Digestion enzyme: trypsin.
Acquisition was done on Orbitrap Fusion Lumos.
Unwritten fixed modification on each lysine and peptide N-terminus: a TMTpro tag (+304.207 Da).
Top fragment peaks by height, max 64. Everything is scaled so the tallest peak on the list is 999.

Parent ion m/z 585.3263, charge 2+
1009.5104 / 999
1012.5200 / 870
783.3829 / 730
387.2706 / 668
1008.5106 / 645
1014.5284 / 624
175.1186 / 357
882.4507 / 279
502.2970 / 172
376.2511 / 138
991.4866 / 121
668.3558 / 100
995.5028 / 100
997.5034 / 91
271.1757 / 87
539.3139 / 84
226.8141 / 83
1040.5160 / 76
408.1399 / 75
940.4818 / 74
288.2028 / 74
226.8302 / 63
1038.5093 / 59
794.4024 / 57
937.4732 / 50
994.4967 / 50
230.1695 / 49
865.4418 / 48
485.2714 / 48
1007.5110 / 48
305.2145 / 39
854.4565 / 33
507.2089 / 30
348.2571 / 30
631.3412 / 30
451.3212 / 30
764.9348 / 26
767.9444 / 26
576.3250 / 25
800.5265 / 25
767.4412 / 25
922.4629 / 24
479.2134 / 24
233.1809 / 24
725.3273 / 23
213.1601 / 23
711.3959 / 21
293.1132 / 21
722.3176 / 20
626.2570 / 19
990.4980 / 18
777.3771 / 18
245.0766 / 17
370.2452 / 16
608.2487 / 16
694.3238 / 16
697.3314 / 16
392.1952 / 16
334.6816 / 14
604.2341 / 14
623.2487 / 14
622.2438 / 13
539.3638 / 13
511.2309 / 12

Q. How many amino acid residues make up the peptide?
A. 7 residues in total.

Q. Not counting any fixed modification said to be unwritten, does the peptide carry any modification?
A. No, nothing to report.

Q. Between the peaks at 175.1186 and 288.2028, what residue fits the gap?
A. Between the peaks lies a gap of 113.0842, matching leucine or isoleucine (L/I), for which the residue mass is 113.0841.

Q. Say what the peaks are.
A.
  175.1186 y1+ +R
  288.2028 y2+ +I
  387.2706 y3+ +V
  502.2970 y4+ +D
  631.3412 y5+ +E
  794.4024 y6+ +Y
  376.2511 b1+ +A
  539.3139 b2+ +Y
  668.3558 b3+ +E
  783.3829 b4+ +D
  882.4507 b5+ +V
  271.1757 y2-NH3+
  370.2452 y3-NH3+
  485.2714 y4-NH3+
  777.3771 y6-NH3+
  348.2571 a1+
  854.4565 a5+
  576.3250 prec-H2O++
  408.1399 int YED
  507.2089 int YEDV
  305.2145 whole tag

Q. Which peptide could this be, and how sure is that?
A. AYEDVIR, probability 99%

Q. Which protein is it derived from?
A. Uncharacterized protein (Bd2932, Q6MJ51), residues 688 to 694.

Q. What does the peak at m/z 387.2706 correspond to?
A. m/z 387.2706 is assigned as y3+, that is, the last 3 residues (VIR), charge 1+.

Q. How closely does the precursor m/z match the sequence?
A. Calculated m/z: 585.3279; error: -2.8 ppm.